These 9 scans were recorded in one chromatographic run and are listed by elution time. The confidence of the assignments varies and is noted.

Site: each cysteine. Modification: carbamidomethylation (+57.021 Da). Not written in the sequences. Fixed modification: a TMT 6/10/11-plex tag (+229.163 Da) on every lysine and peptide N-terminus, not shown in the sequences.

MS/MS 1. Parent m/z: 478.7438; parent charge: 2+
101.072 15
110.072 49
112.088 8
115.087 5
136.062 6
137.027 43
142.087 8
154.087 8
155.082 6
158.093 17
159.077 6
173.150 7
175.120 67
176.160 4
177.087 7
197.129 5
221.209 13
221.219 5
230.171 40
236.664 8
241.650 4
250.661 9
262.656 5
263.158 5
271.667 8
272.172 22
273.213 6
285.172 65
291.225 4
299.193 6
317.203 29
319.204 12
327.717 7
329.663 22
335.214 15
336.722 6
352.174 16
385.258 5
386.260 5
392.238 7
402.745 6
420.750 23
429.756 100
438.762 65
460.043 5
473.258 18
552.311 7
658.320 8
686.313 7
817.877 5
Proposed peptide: no confident match
Neutral mass: 955.473 Da

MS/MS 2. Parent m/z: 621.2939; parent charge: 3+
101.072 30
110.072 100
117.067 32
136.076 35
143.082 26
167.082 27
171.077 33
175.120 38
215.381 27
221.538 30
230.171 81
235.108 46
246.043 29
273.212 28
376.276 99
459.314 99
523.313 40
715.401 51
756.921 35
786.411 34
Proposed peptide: no peptide assigned
Neutral mass: 1860.860 Da

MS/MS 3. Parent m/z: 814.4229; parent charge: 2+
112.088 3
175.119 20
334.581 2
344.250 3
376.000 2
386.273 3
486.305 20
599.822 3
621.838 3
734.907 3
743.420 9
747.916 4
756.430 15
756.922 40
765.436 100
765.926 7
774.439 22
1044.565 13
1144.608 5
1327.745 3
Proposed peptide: no peptide assigned
Neutral mass: 1626.831 Da

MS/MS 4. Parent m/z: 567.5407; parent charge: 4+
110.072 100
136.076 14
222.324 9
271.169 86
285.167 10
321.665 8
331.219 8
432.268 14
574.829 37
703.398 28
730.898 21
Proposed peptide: no confident match
Neutral mass: 2266.134 Da

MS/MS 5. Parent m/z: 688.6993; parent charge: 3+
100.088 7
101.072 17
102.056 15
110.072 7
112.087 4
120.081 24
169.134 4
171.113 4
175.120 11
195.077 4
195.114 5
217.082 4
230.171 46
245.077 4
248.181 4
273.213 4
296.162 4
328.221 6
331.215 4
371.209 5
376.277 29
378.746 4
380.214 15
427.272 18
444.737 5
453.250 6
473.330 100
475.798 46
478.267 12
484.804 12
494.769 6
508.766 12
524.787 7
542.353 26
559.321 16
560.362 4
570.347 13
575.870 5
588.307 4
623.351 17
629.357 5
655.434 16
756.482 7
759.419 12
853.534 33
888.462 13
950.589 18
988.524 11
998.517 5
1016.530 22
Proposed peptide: unknown
Neutral mass: 2063.076 Da

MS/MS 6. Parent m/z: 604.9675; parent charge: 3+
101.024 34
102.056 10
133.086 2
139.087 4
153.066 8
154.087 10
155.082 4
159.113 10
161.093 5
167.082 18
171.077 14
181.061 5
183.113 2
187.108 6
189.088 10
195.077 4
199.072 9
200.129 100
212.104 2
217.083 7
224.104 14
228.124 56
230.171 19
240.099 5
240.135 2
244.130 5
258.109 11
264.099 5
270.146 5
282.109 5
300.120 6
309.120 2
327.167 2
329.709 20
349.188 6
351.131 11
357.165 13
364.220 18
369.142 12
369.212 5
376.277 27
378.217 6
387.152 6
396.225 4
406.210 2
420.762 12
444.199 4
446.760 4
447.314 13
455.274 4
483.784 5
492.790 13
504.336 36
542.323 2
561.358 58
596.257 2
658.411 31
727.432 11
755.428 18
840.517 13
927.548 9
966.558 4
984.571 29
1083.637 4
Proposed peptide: GSS[Phospho]WQNWPGGAK, 40%; alternatively GS[Phospho]SWQNWPGGAK, 15%
Neutral mass: 1811.881 Da
Peak identities (first sequence): y(1) (376.28); y(2) (447.31); y(3) (504.34); y(4) (561.36); y(5) (658.41); y(5)++ (329.71); internal PGG (212.10); cleaved tag (230.17)

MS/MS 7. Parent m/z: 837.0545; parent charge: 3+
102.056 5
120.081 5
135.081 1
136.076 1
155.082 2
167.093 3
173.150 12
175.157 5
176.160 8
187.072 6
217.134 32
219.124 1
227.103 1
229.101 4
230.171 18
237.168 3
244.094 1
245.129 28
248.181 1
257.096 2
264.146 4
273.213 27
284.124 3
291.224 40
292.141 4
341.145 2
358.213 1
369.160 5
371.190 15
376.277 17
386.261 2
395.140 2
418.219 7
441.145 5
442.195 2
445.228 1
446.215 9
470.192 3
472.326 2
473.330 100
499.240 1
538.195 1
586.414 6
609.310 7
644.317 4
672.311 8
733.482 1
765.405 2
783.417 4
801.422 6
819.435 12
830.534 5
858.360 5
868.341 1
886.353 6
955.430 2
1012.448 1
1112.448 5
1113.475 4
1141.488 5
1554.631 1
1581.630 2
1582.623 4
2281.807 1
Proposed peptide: no confident match
Neutral mass: 2508.142 Da

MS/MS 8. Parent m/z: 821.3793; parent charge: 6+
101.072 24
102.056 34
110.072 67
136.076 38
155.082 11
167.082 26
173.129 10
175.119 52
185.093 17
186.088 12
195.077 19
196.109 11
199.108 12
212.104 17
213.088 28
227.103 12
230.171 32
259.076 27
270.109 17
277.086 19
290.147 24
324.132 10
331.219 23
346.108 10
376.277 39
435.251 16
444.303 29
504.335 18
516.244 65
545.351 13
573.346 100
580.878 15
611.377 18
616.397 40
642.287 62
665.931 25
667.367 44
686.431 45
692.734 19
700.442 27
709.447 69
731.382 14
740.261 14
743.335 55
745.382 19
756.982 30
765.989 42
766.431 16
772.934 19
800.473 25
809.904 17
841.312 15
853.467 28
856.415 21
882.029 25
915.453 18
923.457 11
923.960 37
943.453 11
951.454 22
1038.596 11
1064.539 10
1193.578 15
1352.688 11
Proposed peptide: none found
Neutral mass: 4922.232 Da

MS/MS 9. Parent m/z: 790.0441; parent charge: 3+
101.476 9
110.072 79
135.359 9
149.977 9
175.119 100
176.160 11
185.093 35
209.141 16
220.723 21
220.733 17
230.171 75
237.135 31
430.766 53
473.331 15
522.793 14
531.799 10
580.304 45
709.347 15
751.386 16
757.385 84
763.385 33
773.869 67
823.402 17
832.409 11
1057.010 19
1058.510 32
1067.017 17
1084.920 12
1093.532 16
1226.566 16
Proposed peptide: no peptide assigned
Neutral mass: 2367.110 Da

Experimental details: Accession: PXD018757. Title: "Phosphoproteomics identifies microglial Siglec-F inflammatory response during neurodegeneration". The sample analysed here came from Mus musculus. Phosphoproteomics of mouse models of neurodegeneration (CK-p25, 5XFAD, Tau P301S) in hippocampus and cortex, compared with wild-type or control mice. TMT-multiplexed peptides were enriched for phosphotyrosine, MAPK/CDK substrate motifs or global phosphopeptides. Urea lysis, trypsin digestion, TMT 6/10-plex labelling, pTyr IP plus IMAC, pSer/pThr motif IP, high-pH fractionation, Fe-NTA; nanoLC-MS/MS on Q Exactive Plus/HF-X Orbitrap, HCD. The sample: method: TMT labelled, phosphopeptide enrichment, LC-MS/MS. Digestion of the proteins employed trypsin. The fragments were produced by HCD.